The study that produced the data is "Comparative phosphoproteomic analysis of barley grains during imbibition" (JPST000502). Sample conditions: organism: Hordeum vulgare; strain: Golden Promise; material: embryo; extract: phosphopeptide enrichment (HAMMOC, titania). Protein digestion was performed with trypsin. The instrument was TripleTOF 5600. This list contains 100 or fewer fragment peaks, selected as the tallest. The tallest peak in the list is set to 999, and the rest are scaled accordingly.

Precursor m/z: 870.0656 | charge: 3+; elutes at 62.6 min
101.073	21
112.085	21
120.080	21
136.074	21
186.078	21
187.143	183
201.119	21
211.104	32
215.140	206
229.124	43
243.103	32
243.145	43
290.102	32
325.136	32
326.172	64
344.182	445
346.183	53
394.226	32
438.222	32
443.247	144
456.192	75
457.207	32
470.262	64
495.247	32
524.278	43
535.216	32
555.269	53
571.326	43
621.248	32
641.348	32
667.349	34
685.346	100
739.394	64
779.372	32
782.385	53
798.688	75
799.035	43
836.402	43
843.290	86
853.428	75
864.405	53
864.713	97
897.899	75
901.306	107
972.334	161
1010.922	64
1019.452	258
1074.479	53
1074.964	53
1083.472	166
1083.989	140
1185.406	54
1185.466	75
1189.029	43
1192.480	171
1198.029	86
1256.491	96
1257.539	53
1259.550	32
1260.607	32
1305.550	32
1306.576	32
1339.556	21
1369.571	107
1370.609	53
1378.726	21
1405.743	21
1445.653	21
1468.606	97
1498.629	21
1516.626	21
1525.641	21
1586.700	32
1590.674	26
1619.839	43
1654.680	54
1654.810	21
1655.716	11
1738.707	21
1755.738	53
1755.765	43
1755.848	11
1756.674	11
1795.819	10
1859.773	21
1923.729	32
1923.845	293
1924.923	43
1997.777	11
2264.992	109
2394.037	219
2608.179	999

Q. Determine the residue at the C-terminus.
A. Arginine, symbol R.

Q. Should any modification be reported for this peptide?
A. Yes. Reportable: glutathionylation on C18 and oxidation on M19.

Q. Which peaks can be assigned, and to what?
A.
mz,ion
346.183,y3 +GNR
901.306,y5 +C[+305.0682]M[+15.9949]
972.334,y6 +A
1185.466,y8 +NV
1256.491,y9 +A
1369.571,y10 +L
1468.606,y11 +V
1654.680,y13 +GE
1755.738,y14 +T
1923.845,y16 +PA
1019.452,y17^2+ +N
1083.472,y18^2+ +Q
2264.992,y19 +V
2394.037,y20 +E
798.688,y20^3+
215.140,b2 +TI
344.182,b3 +E
443.247,b4 +V
685.346,b6 +QN
853.428,b8 +PA
1192.480,y9-CH4SO
1738.707,y14-NH3
1010.922,y17-NH3^2+
1074.479,y18-H2O^2+
1074.964,y18-NH3^2+
1189.029,y20-NH3^2+
326.172,b3-H2O
667.349,b6-H2O
836.402,b8-NH3
1405.743,b14-H2O
1619.839,b16-NH3
187.143,a2
864.405,p-NH3^3+
2608.179,p
470.262,int IEVQ

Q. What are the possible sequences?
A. TIEVQNPATGEVLANVAC[+305.0682]M[+15.9949]GNR [probable]